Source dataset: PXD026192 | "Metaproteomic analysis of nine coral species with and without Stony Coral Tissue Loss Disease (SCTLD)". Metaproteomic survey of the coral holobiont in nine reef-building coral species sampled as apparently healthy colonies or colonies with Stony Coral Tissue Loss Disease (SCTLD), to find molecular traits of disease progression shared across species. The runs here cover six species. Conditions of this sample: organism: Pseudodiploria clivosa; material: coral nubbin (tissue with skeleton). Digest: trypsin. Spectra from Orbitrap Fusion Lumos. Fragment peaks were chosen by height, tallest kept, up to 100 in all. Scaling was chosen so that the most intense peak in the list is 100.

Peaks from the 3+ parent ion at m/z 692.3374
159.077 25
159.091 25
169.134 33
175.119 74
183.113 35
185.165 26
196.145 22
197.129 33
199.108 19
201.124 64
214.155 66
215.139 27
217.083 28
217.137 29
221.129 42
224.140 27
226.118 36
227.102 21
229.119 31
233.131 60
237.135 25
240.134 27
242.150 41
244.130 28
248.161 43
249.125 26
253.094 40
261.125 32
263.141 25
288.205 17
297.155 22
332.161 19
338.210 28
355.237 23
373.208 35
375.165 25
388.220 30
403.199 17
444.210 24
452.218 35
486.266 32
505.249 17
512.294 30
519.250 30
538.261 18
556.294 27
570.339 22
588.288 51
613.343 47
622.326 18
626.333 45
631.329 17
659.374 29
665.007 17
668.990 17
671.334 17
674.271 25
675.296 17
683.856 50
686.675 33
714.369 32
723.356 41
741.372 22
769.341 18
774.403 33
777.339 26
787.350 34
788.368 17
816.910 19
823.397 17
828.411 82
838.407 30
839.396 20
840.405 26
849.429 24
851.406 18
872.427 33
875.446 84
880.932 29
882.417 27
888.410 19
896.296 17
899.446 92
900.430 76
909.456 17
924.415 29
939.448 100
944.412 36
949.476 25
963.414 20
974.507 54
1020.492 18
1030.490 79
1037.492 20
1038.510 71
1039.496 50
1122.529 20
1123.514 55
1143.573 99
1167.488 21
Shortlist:
* ADKEN[+0.9840]N[+0.9840]ILHVTDTGIGM[+15.9949]TK | confident, 98%
Modified residues: deamidation on N5, deamidation on N6 and oxidation on M17; Theoretical neutral mass: 2073.9889 Da; Precursor mass error: +0.7 ppm; Matched intensity: 27%; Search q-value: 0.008; Stretches of unproven order: A1-K3, D12-T13, G14-I15, G16-M17, T18-K19
Explained peaks:
248.16  y2
452.22  y4
622.33  y6
838.41  y8
939.45  y9
1038.51  y10
588.29  y11 2+
880.93  y16 2+
444.21  b4
674.27  b6
787.35  b7
900.43  b8
1037.49  b9
519.25  b9 2+
388.22  y4-CH4SO
659.37  y7-CH4SO
774.40  y8-CH4SO
875.45  y9-CH4SO
1020.49  y10-H2O
556.29  y11-CH4SO 2+
297.16  b3-H2O
769.34  b7-H2O
882.42  b8-H2O
159.08  a2